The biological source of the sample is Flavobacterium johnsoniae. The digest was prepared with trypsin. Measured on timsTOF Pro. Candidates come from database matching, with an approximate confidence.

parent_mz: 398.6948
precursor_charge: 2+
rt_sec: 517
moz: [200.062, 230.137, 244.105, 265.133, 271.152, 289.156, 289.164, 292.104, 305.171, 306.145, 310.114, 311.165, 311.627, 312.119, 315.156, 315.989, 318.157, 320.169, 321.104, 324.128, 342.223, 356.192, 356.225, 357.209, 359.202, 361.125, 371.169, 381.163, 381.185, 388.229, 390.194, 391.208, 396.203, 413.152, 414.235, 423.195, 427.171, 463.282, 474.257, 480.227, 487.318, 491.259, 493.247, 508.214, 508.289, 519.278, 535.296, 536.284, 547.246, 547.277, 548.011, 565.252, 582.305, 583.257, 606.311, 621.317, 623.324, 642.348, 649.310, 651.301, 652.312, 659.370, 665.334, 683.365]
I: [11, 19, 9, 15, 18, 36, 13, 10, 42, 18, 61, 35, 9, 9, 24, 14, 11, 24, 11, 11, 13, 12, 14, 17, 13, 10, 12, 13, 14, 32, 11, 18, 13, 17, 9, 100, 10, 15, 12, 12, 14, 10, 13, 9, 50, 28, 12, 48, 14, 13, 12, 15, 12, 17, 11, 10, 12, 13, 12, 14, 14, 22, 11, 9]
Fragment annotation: 390.194 y(3), 649.310 y(6), 306.145 b(3)
Candidates, best first:
  FTGTENK, 0.85
Modifications: none; Elemental formula: C34H53N9O13; Calculated mass: 795.3763 Da; Error: -1.5 ppm; Backbone bonds with an ion: 3 of 6; Source protein: L-aspartate oxidase (BKM63_19600, A0A1J7BNK1); Protein positions: 417-423
Another precursor seems to contribute: HGDLLNK (2+), giving 310.114 b(3), 423.195 b(4), 536.284 b(5), 659.370 y(6)